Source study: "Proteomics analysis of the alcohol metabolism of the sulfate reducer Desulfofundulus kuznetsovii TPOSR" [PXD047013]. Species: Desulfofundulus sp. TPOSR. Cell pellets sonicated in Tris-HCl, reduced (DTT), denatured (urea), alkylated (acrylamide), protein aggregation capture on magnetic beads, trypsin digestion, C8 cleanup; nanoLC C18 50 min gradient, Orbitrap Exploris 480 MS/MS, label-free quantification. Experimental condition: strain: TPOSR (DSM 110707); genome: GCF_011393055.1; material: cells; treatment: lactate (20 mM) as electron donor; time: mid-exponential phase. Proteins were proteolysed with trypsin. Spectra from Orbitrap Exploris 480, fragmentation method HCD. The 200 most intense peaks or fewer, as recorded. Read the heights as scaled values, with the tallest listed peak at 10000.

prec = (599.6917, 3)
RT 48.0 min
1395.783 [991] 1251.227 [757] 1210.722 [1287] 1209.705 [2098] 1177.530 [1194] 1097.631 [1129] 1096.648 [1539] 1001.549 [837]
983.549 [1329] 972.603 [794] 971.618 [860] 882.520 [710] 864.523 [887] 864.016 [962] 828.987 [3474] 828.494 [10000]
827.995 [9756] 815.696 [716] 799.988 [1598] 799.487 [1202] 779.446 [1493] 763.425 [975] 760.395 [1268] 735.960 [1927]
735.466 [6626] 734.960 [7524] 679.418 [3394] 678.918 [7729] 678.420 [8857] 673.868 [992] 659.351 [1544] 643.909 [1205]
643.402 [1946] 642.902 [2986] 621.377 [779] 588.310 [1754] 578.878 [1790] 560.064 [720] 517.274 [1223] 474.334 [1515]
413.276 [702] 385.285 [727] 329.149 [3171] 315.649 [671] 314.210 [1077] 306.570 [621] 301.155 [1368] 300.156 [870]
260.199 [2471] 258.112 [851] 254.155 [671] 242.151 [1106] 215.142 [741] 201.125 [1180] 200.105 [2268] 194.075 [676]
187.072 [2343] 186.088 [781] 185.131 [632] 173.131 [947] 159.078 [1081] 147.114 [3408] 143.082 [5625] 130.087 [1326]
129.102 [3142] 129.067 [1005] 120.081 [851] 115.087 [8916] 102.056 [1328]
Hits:
#1 AAGEIAEAILRIDTIIK - 99%
Modified residues: none; Calculated mass: 1796.0407 Da; Error: +7.0 ppm; Share of listed intensity explained: 71%; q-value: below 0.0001; Observed mass: 1796.053 Da; Order taken from the database: E7-I9, L10-D13, T14-I15
Fragment annotation: 102.056 (E immonium), 115.087 (a2), 129.067 (internal-AG), 129.102 (y1-H2O), 130.087 (y1-NH3), 143.082 (b2), 147.114 (y1), 159.078 (internal-GE-CO), 185.131 (internal-IA), 187.072 (internal-GE), 200.105 (b3), 215.142 (internal-TI), 258.112 (internal-AGE), 260.199 (y2), 300.156 (internal-GEI), 301.155 (a4), 329.149 (b4), 474.334 (y4), 642.902 (y11++), 643.402 (y11++ isotope), 643.909 (y11++ 2nd isotope), 678.420 (y12++), 678.918 (y12++ isotope), 679.418 (y12++ 2nd isotope), 734.960 (y13++), 735.466 (y13++ isotope), 799.487 (y14++), 799.988 (y14++ isotope), 827.995 (y15++), 828.494 (y15++ isotope), 971.618 (y8)